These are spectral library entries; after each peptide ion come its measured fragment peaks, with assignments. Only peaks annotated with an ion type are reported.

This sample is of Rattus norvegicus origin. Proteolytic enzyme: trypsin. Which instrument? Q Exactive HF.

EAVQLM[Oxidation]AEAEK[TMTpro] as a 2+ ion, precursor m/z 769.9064
173.092	11	a2
183.076	11	b2-H2O
201.087	40	b2
214.155	8	int. QL-CO
219.080	8	int. M[Oxidation]A
228.134	31	int. VQ
242.150	9	int. QL
261.127	10	int. LM[Oxidation]
282.145	22	b3-H2O
299.171	16	int. AVQ
300.155	15	b3
305.214	11	whole tag
332.164	4	int. LM[Oxidation]A
341.218	6	int. VQL
348.122	8	int. M[Oxidation]AE
389.186	8	int. QLM[Oxidation]
410.203	19	b4-H2O
428.214	15	b4
451.320	69	y1
461.206	4	int. LM[Oxidation]AE
523.287	15	b5-H2O
541.298	9	b5
562.352	7	y2-H2O
580.362	55	y2
651.400	94	y3
670.321	5	b6-H2O
688.334	4	b6
762.432	15	y4-H2O
780.442	63	y4
833.468	5	y5-H2O
851.479	100	y5
934.516	62	y6-CH4SO
998.515	42	y6
1047.600	36	y7-CH4SO
1111.599	21	y7
1175.658	6	y8-CH4SO
1221.645	12	y8-H2O
Confidence: very high

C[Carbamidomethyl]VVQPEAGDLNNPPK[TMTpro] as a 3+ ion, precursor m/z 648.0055
227.103	6	int. PE
228.134	6	int. VQ
232.111	47	a2
260.106	35	b2
298.140	5	int. PEA
305.215	9	whole tag
323.218	20	y3++
355.161	3	int. QPE
359.175	16	b3
451.320	48	y1
470.188	15	int. PEAGD
487.234	9	b4
548.373	100	y2
583.273	4	int. PEAGDL
645.426	74	y3
713.333	4	b6
759.469	4	y4
956.414	5	b9
Confidence: very high

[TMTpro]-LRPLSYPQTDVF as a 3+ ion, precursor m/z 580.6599
120.081	38	imm F
136.076	6	imm Y
166.086	24	y1
217.082	4	int. TD
226.119	6	int. PQ
265.155	4	y2
305.214	1	whole tag
309.156	1	int. PQT-H2O
327.166	1	int. PQT
418.299	1	b1
427.282	2	b5-H2O++
442.193	6	int. PQTD
557.374	2	b2-NH3
784.536	1	b4
854.542	3	b5-NH3
871.568	13	b5
1006.636	31	a6
1016.620	2	b6-H2O
1017.605	3	b6-NH3
1034.631	68	b6
1131.685	8	b7
1231.748	12	a8
1259.743	27	b8
1332.796	4	a9
1342.778	7	b9-H2O
1360.791	6	b9
1457.801	10	b10-H2O
1475.817	100	b10
1574.885	2	b11
Confidence: very high